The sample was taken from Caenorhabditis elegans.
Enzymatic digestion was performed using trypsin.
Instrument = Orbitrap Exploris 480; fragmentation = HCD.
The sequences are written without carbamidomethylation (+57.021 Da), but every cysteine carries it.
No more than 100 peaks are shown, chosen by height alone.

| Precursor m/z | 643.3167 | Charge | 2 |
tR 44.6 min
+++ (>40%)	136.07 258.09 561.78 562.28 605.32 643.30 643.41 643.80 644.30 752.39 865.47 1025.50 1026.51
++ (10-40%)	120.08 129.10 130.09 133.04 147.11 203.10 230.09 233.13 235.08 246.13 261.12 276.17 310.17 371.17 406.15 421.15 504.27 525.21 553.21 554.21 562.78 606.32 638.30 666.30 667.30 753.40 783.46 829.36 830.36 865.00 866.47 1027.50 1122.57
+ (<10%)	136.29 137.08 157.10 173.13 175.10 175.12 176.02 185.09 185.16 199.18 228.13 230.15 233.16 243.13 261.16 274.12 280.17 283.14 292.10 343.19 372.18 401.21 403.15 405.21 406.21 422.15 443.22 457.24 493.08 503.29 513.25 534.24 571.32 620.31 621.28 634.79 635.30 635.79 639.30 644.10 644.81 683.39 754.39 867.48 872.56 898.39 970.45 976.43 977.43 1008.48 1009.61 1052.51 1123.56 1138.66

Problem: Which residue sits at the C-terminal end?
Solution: R = arginine.

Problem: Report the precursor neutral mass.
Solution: The m/z less the proton mass (1.00728), all multiplied by 2, is 1284.619 Da.

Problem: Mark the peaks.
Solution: {"561.78": "y9++", "136.07": "imm Y", "1025.50": "y8", "752.39": "y6", "865.47": "y7", "562.28": "y9++ isotope", "258.09": "int. PC", "1026.51": "y8 isotope", "605.32": "y5", "120.08": "imm F", "753.40": "y6 isotope", "276.17": "y2", "233.13": "a2", "866.47": "y7 isotope", "421.15": "b3", "246.13": "int. CL-CO", "261.12": "b2", "371.17": "int. PCL", "1122.57": "y9", "133.04": "imm C(cam)", "230.09": "int. PC-CO", "1027.50": "y8 2nd isotope", "606.32": "y5 isotope", "504.27": "y4", "634.79": "prec-NH3++", "405.21": "y3", "867.48": "y7 2nd isotope", "261.16": "int. LF", "534.24": "b4", "175.12": "y1", "137.08": "imm Y isotope", "635.30": "prec-NH3++ isotope", "513.25": "y8++", "422.15": "b3 isotope", "372.18": "int. PCL isotope", "1008.48": "y8-NH3", "274.12": "int. CL", "403.15": "b3-H2O"}

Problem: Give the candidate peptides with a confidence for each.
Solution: YPCLFTVETR, probability 99%